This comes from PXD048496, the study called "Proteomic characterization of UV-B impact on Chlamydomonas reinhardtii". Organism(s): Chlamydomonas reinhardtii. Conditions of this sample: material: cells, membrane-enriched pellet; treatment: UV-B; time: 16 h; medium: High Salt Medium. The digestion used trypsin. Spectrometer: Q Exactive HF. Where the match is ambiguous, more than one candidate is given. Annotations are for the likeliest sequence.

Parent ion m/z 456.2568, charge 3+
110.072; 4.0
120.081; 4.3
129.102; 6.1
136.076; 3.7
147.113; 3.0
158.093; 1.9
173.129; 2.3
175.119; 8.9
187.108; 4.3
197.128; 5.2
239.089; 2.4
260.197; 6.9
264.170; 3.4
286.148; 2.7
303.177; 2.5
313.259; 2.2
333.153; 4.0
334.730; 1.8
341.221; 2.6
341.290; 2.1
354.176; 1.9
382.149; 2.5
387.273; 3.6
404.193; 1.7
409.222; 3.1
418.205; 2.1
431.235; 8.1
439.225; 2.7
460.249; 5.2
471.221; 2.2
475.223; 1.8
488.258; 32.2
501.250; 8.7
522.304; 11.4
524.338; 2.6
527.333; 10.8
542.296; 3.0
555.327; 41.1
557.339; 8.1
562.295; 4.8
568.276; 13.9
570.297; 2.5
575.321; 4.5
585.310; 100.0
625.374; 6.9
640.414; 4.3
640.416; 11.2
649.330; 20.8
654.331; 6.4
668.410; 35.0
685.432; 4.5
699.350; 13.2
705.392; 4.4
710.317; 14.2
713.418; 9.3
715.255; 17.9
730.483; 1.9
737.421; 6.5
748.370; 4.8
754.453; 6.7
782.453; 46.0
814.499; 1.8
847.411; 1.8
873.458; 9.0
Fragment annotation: 175.12 y1 +R, 303.18 y2 +Q, 431.24 y3 +Q, 488.26 y4 +G, 585.31 y5 +P, 699.35 y6 +N, 555.33 b5, 668.41 b6 +L, 782.45 b7 +N, 158.09 y1-NH3, 286.15 y2-NH3, 460.25 b9-NH3++, 527.33 a5, 640.41 a6, 754.45 a7
Interpretation: ALRDVLNPGQQR
Chance of being right: 99%
Modified residues: none
Precursor error: +0.6 ppm
Bonds covered: 7 of 11
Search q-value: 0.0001
Order taken from the database: A1-V5